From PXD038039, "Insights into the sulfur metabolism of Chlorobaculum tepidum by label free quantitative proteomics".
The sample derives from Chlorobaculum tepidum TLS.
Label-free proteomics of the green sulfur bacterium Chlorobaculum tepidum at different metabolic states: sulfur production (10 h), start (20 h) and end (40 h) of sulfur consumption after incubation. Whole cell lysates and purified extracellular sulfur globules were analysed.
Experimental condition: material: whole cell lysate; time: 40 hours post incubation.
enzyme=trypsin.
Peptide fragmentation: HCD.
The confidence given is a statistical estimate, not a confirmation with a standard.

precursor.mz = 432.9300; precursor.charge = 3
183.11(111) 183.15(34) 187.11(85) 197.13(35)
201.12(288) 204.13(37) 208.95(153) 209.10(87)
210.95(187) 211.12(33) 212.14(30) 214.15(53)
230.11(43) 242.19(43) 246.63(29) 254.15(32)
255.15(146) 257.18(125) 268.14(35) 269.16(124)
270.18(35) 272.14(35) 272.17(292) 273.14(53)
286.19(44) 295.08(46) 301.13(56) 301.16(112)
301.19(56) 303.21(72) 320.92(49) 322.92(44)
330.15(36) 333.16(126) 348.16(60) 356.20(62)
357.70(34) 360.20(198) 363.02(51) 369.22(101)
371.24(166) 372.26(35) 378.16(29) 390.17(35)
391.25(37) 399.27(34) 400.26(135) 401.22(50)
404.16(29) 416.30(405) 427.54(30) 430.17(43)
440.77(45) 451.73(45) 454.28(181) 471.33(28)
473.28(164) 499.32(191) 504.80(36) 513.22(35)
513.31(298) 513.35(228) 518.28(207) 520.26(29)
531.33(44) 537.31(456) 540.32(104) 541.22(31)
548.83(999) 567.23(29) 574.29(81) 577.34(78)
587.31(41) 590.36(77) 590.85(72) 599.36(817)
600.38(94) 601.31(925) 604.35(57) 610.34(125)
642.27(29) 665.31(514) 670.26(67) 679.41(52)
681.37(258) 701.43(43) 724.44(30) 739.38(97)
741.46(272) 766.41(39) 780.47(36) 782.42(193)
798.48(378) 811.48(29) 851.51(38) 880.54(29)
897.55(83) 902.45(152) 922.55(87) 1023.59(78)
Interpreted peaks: 183.11 b_2-H2O, 201.12 b_2, 230.11 internal TAG, 254.15 b_3-H2O, 286.19 y_2-NH3, 303.21 y_2, 356.20 internal AGAR, 399.27 y_3-NH3, 416.30 y_3, 440.77 y_7-NH3++, 504.80 y_9-NH3++, 513.31 y_9++, 531.33 y_4, 540.32 y_10-NH3++, 548.83 y_10++, 590.36 y_11-H2O++, 590.85 y_11-NH3++, 599.36 y_11++, 724.44 y_6-NH3, 741.46 y_6, 880.54 y_7-NH3
Candidates, best first:
#1 VTAGARPIDLKR - 0.99
Error: +0.6 ppm; Bonds covered: 7 of 11; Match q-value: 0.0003; Protein: Chaperonin GroEL (groEL, Q8KF02); Residues: 107-118; Species: Chlorobaculum tepidum; Specificity: one end was not made by the enzyme